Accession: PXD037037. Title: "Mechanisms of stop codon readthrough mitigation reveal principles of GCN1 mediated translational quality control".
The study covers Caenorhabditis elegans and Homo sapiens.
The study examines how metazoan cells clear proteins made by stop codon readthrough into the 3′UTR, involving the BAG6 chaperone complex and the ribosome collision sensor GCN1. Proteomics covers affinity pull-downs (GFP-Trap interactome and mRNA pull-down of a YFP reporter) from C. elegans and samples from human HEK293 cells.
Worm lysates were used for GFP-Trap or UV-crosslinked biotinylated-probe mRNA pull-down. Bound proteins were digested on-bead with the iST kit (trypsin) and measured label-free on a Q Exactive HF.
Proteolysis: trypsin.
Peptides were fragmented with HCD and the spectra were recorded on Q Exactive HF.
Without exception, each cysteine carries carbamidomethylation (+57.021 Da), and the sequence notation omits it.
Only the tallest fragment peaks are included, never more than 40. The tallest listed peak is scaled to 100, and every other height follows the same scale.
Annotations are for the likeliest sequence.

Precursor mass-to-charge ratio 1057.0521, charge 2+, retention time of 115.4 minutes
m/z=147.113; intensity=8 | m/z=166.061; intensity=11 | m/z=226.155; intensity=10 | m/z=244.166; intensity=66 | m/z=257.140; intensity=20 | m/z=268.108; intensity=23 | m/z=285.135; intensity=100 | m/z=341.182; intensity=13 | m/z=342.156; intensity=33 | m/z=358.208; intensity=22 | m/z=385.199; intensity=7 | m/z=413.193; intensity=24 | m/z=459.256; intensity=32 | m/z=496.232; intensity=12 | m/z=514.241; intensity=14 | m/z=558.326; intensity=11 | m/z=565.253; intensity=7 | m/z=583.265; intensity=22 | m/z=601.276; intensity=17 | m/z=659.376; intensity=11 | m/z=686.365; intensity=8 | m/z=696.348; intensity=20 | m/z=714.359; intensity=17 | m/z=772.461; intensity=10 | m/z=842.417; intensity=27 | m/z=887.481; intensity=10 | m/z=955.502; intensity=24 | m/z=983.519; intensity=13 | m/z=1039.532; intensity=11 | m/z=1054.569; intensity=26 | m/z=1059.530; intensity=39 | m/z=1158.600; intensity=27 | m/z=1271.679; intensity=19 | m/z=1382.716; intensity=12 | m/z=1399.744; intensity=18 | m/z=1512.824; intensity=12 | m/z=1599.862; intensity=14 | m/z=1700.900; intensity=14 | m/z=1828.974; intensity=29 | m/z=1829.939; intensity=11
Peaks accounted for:
147.113  y(1) +K
244.166  y(2) +P
358.208  y(3) +N
459.256  y(4) +T
558.326  y(5) +V
659.376  y(6) +T
772.461  y(7) +L
887.481  y(8) +D
1059.530  y(10) +GD
1158.600  y(11) +V
1271.679  y(12) +L
1399.744  y(13) +Q
1512.824  y(14) +I
1599.862  y(15) +S
1700.900  y(16) +T
1828.974  y(18) +GA
983.519  y(19)²⁺ +H
285.135  b(2) +FH
342.156  b(3) +G
413.193  b(4) +A
514.241  b(5) +T
601.276  b(6) +S
714.359  b(7) +I
842.417  b(8) +Q
955.502  b(9) +L
1054.569  b(10) +V
226.155  y(2)-H2O
341.182  y(3)-NH3
1382.716  y(13)-NH3
496.232  b(5)-H2O
583.265  b(6)-H2O
696.348  b(7)-H2O
257.140  a(2)
385.199  a(4)
686.365  a(7)
Peptide: FHGATSIQLVGDDLTVTNPK [near certain, 99%]
Modified residues: none
Formula: C93H149N25O31
Precursor error: +2.1 ppm
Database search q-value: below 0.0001
From protein: Enolase (enol-1, Q27527)
Order taken from the database: G11-D12